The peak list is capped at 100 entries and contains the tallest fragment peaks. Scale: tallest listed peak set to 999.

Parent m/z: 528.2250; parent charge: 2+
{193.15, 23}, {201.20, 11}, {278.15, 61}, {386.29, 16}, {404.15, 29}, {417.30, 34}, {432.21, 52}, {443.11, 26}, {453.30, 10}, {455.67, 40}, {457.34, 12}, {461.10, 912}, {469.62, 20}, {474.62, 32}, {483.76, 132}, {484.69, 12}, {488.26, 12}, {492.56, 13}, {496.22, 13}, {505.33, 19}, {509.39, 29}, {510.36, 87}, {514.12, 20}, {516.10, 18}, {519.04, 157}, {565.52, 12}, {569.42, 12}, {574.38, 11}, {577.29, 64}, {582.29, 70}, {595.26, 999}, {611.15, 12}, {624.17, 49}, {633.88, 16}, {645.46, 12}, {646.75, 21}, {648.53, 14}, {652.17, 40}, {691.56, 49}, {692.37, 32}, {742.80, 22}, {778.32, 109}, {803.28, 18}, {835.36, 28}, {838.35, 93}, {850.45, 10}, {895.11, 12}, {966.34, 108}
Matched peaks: y6 461.10, y9 +PGY 778.32, y10 +G 835.36, b3 +GYG 278.15, b5 +PG 432.21, b6 +Y 595.26, b7 +G 652.17, b9 +GE 838.35, b11 +GA 966.34, y6-H2O 443.11, b6-H2O 577.29, a2 193.15, precursor-H2O^2 519.04
Ranking: {"GYGPGYGGEGAA": "very strong, 99%"}
Calculated monoisotopic mass: 1054.4356 Da; Intensity explained: 74%; Bond coverage: 7 of 11; Observed mass: 1054.435 Da; Cleavage: one end was not made by the enzyme

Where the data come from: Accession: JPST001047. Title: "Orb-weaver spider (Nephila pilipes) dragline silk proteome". Organism: Nephila pilipes. Proteomic characterisation of dragline silk from the orb-weaver spider Nephila pilipes. Three silk samples were each analysed in three repeated injections; there are no experimental groups. Enzyme: trypsin. MS used: LTQ Orbitrap. Fragment masses are of low resolution, good to about 0.5 m/z.